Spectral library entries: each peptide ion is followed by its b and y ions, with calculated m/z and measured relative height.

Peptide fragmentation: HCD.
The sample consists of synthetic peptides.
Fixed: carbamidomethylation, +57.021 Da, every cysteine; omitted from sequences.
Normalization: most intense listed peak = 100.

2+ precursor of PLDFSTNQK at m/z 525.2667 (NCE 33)
147.113	11	y1+
211.144	21	b2+
275.171	7	y2+
326.171	36	b3+
389.214	17	y3+
473.239	10	b4+
490.262	14	y4+
560.271	8	b5+
577.294	32	y5+
724.362	34	y6+
839.389	100	y7+
952.473	61	y8+

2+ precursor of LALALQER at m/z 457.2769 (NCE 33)
175.119	50	y1+
185.128	18	b2+
273.156	3	y4++
298.213	18	b3+
304.162	9	y2+
369.250	3	b4+
432.220	23	y3+
545.304	47	y4+
616.341	100	y5+
800.462	100	y7+

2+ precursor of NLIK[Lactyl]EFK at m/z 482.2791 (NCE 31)
147.113	24	y1+
228.134	51	b2+
294.181	25	y2+
312.174	1	y4++
341.218	12	b3+
368.716	7	y5++
409.226	1	b6++
423.224	16	y3+
425.258	8	y6++
541.334	2	b4+
623.340	52	y4+
736.424	100	y5+
817.445	3	b6+
849.508	4	y6+

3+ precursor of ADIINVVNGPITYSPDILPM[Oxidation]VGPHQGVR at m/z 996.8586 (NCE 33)
175.119	63	y1+
274.187	100	y2+
300.155	4	b3+
413.239	4	b4+
1132.578	90	y21++
1182.112	87	y22++
1207.668	28	b12+
1231.647	36	y23++
1288.668	38	y24++
1329.683	7	b25++

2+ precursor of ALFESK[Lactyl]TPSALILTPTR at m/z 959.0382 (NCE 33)
175.119	9	y1+
185.128	10	b2+
332.197	6	b3+
373.219	15	y3+
461.239	4	b4+
474.267	11	y4+
548.271	2	b5+
587.351	8	y5+
700.435	7	y6+
748.388	2	b6+
813.519	4	y7+
849.435	2	b7+
884.556	3	y8+
971.588	4	y9+
1068.641	100	y10+
1169.689	37	y11+
1369.805	14	y12+
1456.837	18	y13+
1585.880	7	y14+
1732.948	1	y15+

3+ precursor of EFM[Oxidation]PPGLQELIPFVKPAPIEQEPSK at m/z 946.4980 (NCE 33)
147.113	8	y1+
234.145	3	y2+
277.118	13	b2+
331.198	24	y3+
424.154	19	b3+
460.240	2	y4+
464.243	9	y8++
548.288	4	y10++
588.299	6	y5+
612.335	9	y11++
717.341	8	y6+
735.404	34	y13++
783.930	15	y14++
830.425	2	y7+
840.472	1	y15++
927.478	32	y8+
961.535	1	y17++
998.515	8	y9+
1025.565	2	y18++
1045.466	2	b9+
1095.568	100	y10+
1110.617	3	y20++
1158.550	2	b10+
1159.144	13	y21++
1207.670	79	y22++
1223.663	19	y11+
1322.731	5	y12+
1469.800	2	y13+
1566.853	60	y14+
1679.937	6	y15+
1793.021	3	y16+

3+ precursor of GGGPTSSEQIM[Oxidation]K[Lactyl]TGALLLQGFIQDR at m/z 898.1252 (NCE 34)
172.072	1	b3+
175.119	29	y1+
269.124	3	b4+
290.146	10	y2+
370.172	10	b5+
418.204	20	y3+
432.222	3	y7++
457.204	8	b6+
488.764	1	y8++
531.289	19	y4+
544.236	3	b7+
545.306	1	y9++
631.290	5	b12++
678.357	20	y5+
681.814	5	b13++
710.325	13	b14++
735.378	100	y6+
745.843	12	b15++
801.337	8	b9+
863.437	77	y7+
914.421	19	b10+
976.521	85	y8+
1061.457	13	b11+
1089.605	48	y9+
1202.689	19	y10+
1261.573	5	b12+
1273.726	7	y11+
1330.748	15	y12+
1362.621	3	b13+
1419.642	1	b14+
1431.795	8	y13+
1490.679	10	b15+
1603.763	3	b16+
1631.911	2	y14+
1716.847	2	b17+

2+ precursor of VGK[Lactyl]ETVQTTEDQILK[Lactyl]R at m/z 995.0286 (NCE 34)
175.119	100	y1+
357.213	87	b3+
486.256	35	b4+
488.319	45	y3+
729.462	37	y5+
1074.579	26	y8+
1175.627	53	y9+
1303.685	58	y10+

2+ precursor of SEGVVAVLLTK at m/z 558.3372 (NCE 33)
147.113	8	y1+
217.082	84	b2+
248.160	22	y2+
274.103	92	b3+
361.245	27	y3+
372.255	1	y7++
373.172	17	b4+
472.240	2	b5+
474.329	30	y4+
543.277	1	b6+
573.397	22	y5+
644.434	57	y6+
743.503	100	y7+
842.571	7	y8+
899.592	70	y9+
1028.635	1	y10+